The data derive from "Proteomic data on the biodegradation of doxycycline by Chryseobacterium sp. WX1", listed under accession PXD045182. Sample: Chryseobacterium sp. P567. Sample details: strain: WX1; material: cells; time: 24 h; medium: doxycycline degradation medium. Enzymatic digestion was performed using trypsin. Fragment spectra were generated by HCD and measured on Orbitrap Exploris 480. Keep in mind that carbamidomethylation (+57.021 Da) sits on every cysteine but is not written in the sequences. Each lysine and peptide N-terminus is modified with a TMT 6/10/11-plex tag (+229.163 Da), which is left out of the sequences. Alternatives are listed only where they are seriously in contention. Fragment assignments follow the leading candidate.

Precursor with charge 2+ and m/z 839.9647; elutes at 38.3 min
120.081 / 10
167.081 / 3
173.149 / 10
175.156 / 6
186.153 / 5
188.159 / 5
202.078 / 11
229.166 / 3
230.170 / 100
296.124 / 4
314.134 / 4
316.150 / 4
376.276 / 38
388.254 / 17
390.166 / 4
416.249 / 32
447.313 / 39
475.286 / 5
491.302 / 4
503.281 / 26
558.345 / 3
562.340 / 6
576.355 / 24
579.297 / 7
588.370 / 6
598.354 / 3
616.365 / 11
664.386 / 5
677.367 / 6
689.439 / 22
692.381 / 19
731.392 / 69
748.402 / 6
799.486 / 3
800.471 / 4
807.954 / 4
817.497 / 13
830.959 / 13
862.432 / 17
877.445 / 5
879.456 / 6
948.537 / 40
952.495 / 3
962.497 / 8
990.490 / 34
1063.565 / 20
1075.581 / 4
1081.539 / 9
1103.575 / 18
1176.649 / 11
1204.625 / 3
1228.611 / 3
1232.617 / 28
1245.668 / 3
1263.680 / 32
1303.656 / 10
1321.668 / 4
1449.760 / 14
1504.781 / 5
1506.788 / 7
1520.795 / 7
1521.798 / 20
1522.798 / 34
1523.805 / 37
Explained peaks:
| m/z | ion |
|---|---|
| 230.17 | intact tag |
| 316.15 | SLD internal |
| 376.28 | y1 |
| 388.25 | a1 |
| 416.25 | b1 |
| 447.31 | y2 |
| 475.29 | a2 |
| 503.28 | b2 |
| 558.35 | y3-18 |
| 576.36 | y3 |
| 588.37 | a3 |
| 598.35 | b3-18 |
| 616.37 | b3 |
| 689.44 | y4 |
| 731.39 | b4 |
| 799.49 | y5-18 |
| 800.47 | y5-17 |
| 817.50 | y5 |
| 830.96 | prec-18^2 |
| 862.43 | b5 |
| 948.54 | y6 |
| 962.50 | a6 |
| 990.49 | b6 |
| 1063.57 | y7 |
| 1075.58 | a7 |
| 1103.58 | b7 |
| 1176.65 | y8 |
| 1204.63 | a8 |
| 1232.62 | b8 |
| 1245.67 | y9-18 |
| 1263.68 | y9 |
| 1303.66 | b9 |
Proposed peptide: WSLDMQLEAK (prob. 0.99)
Modifications: only the fixed ones
Theoretical neutral mass: 1677.9166 Da
Intensity explained: 71%
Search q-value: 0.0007
Measured neutral mass: 1677.915 Da
Order not shown by the fragments: none